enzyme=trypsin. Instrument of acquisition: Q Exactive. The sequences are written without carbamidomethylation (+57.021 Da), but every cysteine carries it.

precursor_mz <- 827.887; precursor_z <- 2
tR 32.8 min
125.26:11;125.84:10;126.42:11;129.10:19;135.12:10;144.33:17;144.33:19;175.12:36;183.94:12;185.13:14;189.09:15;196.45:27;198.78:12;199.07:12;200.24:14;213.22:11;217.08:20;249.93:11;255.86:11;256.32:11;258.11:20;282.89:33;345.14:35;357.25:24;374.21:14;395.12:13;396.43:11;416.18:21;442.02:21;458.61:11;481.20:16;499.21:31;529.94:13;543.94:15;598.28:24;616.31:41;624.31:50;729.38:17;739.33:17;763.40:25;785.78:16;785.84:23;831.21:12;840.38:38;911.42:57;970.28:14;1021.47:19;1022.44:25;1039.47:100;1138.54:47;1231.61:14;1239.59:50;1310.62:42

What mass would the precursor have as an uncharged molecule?
In daltons, 1653.759, from (m/z − 1.00728) × 2.

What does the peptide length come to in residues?
Peptide length = 15 residues.

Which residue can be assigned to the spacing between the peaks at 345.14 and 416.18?
The interval measures 71.04 and matches alanine (A), residue mass 71.04.

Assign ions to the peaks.
175.12,y(1) +R
374.21,y(3) +AQ
624.31,y(5) +SY
739.33,y(6) +D
840.38,y(7) +T
911.42,y(8) +A
1039.47,y(9) +Q
1138.54,y(10) +V
1239.59,y(11) +T
1310.62,y(12) +A
217.08,b(2) +SE
345.14,b(3) +Q
416.18,b(4) +A
1021.47,y(9)-H2O
1022.44,y(9)-NH3
199.07,b(2)-H2O
499.21,b(5)-H2O
598.28,b(6)-H2O
189.09,a(2)
258.11,int EQ

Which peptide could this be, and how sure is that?
SEQATVQATDSYAQR - confident

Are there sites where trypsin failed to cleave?
Zero missed sites.

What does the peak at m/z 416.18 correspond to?
m/z 416.18: b(4), the first 4 residues (SEQA), charge 1+.